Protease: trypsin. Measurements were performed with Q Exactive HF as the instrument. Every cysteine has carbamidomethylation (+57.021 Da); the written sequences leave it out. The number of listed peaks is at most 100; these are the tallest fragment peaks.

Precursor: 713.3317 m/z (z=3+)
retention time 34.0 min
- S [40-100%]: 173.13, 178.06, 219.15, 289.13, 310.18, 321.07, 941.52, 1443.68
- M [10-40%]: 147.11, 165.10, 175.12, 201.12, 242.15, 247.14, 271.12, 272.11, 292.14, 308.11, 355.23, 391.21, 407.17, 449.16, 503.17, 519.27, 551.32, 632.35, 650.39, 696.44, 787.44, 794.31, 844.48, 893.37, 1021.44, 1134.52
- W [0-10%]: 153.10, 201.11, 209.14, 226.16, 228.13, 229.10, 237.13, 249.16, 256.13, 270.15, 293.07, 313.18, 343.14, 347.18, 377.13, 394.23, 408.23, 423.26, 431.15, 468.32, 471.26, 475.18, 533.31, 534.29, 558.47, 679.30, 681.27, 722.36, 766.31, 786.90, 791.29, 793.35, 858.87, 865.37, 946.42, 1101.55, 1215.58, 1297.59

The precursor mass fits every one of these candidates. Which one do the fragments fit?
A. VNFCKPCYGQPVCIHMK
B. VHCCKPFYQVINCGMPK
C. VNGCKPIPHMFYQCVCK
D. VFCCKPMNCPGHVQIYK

(D)
The matched b and y ions number 1 for A, 3 for B, 1 for C and 14 for D.

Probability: 0.99
Ion assignments: y1 (147.11), a2 (219.15), b2 (247.14), int PGH (292.14), y2 (310.18), int PMN (343.14), int PGHV (391.21), y6++ (394.23), b3 (407.17), y3 (423.26), int CCK (449.16), y8++ (471.26), int PMNC (503.17), int PGHVQ (519.27), y4-H2O (533.31), y4-NH3 (534.29), y4 (551.32), int PGHVQI (632.35), y5 (650.39), y6 (787.44), y8 (941.52), y15++ (946.42), y9 (1101.55), y12 (1443.68)